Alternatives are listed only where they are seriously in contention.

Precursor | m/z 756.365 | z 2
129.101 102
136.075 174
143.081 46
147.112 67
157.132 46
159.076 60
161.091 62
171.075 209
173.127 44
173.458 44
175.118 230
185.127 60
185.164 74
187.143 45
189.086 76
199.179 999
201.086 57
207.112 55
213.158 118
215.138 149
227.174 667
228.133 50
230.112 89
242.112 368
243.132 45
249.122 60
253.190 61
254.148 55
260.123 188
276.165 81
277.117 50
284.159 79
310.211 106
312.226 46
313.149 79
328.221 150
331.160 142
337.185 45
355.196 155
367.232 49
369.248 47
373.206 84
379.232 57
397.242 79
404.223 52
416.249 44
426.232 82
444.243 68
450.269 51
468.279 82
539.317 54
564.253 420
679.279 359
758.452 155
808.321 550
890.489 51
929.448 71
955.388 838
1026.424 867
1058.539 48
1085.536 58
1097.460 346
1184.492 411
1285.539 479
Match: LLTSAAFEDC(cam)QTR (confidence 99%)
Calculated mass: 1510.7086 Da
Cleavages seen: 11 of 12
Precursor neutral mass: 1510.715 Da
Labelled peaks: 143.081 -> AA internal, 159.076 -> SA internal, 161.091 -> TS-CO internal, 171.075 -> TS-H2O internal, 175.118 -> y1, 187.143 -> LT-CO internal, 189.086 -> TS internal, 199.179 -> a2, 215.138 -> LT internal, 227.174 -> b2, 230.112 -> QT internal, 242.112 -> TSA-H2O internal, 249.122 -> FE-CO internal, 260.123 -> TSA internal, 276.165 -> y2, 277.117 -> FE internal, 310.211 -> b3-H2O, 328.221 -> b3, 331.160 -> TSAA internal, 373.206 -> LTSA internal, 397.242 -> b4-H2O, 404.223 -> y3, 468.279 -> b5-H2O, 539.317 -> b6-H2O, 564.253 -> y4, 679.279 -> y5, 808.321 -> y6, 955.388 -> y7, 1026.424 -> y8, 1097.460 -> y9, 1184.492 -> y10, 1285.539 -> y11

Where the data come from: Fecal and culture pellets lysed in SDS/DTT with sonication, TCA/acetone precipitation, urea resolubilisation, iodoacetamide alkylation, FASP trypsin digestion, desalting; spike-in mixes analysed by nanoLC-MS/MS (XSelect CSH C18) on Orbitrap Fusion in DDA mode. Experimental condition: organism: mouse gut microbiome with Escherichia coli spike-in; material: feces peptides spiked with E. coli peptides; treatment: 13C-labeled E. coli peptide spike-in; dose: 50 atom% 13C. The enzyme used for digestion was trypsin. The measurements used Orbitrap Fusion as the mass spectrometer and HCD for fragmentation.